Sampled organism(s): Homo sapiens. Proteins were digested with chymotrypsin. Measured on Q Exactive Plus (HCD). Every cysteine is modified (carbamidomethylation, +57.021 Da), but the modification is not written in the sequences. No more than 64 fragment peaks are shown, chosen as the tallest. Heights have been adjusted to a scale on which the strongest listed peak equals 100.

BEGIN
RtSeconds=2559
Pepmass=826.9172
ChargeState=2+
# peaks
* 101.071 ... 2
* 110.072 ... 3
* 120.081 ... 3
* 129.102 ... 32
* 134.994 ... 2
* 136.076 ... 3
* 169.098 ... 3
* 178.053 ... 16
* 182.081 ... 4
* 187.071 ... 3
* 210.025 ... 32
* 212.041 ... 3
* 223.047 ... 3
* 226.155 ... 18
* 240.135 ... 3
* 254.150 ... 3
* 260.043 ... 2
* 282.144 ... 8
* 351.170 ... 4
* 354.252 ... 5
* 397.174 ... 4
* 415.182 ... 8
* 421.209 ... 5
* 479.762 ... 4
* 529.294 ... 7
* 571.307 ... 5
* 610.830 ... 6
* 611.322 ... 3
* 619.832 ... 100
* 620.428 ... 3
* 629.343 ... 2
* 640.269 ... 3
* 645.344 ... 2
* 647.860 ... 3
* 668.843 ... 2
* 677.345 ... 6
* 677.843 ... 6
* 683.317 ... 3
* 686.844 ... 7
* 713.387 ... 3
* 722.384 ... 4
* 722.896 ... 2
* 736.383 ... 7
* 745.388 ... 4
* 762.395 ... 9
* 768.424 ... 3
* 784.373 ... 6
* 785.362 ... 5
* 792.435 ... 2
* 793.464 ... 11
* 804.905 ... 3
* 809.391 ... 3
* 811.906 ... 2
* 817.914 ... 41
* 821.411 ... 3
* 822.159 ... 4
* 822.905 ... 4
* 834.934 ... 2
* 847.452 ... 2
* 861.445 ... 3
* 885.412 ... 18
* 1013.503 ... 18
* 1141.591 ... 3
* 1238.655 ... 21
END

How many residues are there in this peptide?
Residue count: 14.

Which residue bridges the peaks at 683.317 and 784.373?
Measured gap 101.056 versus residue mass 101.048: a match to threonine (T).

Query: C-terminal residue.
Tyrosine (Y).

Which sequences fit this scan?
EGIDPKKTTMRDVY, confident

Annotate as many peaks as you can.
{"immonium Y": 136.076, "y_1": 182.081, "b_2": 187.071, "int. PK": 226.155, "b_3-H2O": 282.144, "int. PKK": 354.252, "b_4-H2O": 397.174, "b_4": 415.182, "y_9 2+": 571.307, "y_10-H2O 2+": 610.830, "y_10-NH3 2+": 611.322, "y_10 2+": 619.832, "y_11 2+": 677.345, "b_12-H2O 2+": 677.843, "y_5": 683.317, "b_12 2+": 686.844, "b_13 2+": 736.383, "y_13 2+": 762.395, "b_7": 768.424, "y_6": 784.373, "parent-H2O 2+": 817.914, "y_7": 885.412, "y_8": 1013.503, "y_10": 1238.655}

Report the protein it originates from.
Rab GDP dissociation inhibitor beta (GDI2, P50395), residues 159 to 172.

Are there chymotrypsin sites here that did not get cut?
Count: 0.

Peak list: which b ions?
b2, b4, b7, b12 and b13.